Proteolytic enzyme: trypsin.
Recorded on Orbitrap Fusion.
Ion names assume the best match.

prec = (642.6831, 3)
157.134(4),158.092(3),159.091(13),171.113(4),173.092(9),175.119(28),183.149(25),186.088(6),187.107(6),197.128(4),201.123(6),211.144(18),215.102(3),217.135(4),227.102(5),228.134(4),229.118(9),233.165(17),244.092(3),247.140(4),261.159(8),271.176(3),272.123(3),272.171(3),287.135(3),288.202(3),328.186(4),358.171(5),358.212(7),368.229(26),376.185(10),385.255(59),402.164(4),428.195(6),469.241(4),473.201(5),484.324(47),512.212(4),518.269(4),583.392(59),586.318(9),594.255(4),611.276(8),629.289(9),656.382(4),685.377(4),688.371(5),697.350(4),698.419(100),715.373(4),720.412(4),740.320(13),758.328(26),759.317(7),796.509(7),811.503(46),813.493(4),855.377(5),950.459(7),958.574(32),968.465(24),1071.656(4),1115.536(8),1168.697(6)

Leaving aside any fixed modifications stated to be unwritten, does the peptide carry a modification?
Negative.

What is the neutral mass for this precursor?
Using (m/z − 1.00728) × 3, the mass is 1925.027 Da.

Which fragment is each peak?
175.119 y1 +R; 288.202 y2 +I; 385.255 y3 +P; 484.324 y4 +V; 583.392 y5 +V; 698.419 y6 +D; 811.503 y7 +L; 958.574 y8 +F; 1071.656 y9 +L; 1168.697 y10 +P; 173.092 b2 +AT; 358.171 b4 +GQ; 473.201 b5 +D; 629.289 b7 +GV; 758.328 b8 +E; 855.377 b9 +P; 968.465 b10 +L; 1115.536 b11 +F; 158.092 y1-17; 271.176 y2-17; 368.229 y3-17; 512.212 b6-18; 611.276 b7-18; 740.320 b8-18; 950.459 b10-18; 183.149 internal PL-28; 186.088 internal GQ; 187.107 internal DV-28; 197.128 internal VP; 201.123 internal VE-28; 211.144 internal PL; 215.102 internal DV; 227.102 internal EP; 229.118 internal VE; 233.165 internal LF-28; 244.092 internal QD; 261.159 internal LF; 272.123 internal DGV; 287.135 internal TGQ; 328.186 internal LDV; 358.212 internal PLF; 376.185 internal FLD; 402.164 internal TGQD; 586.318 internal PLFLD

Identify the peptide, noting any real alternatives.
{"ATGQDGVEPLFLDVVPIR": "secure"}